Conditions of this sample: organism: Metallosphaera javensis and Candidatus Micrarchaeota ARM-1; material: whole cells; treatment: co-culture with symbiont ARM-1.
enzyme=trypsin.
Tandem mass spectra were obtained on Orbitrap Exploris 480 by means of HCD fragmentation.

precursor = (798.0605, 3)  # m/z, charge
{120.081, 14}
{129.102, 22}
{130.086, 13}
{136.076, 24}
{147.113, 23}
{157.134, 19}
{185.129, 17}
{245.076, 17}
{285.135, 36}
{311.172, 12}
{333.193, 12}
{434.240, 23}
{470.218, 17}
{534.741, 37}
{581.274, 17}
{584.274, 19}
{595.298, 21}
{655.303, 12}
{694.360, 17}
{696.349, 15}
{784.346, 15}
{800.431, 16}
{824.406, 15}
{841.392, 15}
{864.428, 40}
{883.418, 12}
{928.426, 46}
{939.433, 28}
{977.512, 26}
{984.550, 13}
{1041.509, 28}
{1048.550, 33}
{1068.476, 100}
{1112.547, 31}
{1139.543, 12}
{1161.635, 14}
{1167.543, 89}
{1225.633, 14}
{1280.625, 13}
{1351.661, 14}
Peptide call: FHPNVTQDEVIALSM[Oxidation]IM[Oxidation]TWK
Probability: 99%
Runners-up: -
Theoretical neutral mass: 2391.1603 Da; Error: -0.3 ppm; Matched intensity: 92%; Bonds covered: 16 of 19; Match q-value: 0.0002; Residues the ladder does not order: F1-H2, P3-V5
Assigned peaks: 120.081 (Imm-F), 129.102 (y1-H2O), 130.086 (y1-NH3), 147.113 (y1), 157.134 (internal IA-CO), 185.129 (internal IA), 245.076 (internal DE), 285.135 (b2), 311.172 (internal PNV), 333.193 (y2), 434.240 (y3), 470.218 (b8++), 534.741 (b9++), 581.274 (y4), 584.274 (b10++), 595.298 (b5), 655.303 (internal PNVTQD), 694.360 (y5), 696.349 (b6), 824.406 (b7), 841.392 (y6), 864.428 (y7-CH4SO), 928.426 (y7), 939.433 (b8), 977.512 (y8-CH4SO), 1041.509 (y8), 1048.550 (y9-CH4SO), 1068.476 (b9), 1112.547 (y9), 1139.543 (a10), 1161.635 (y10-CH4SO), 1167.543 (b10), 1225.633 (y10), 1280.625 (b11), 1351.661 (b12)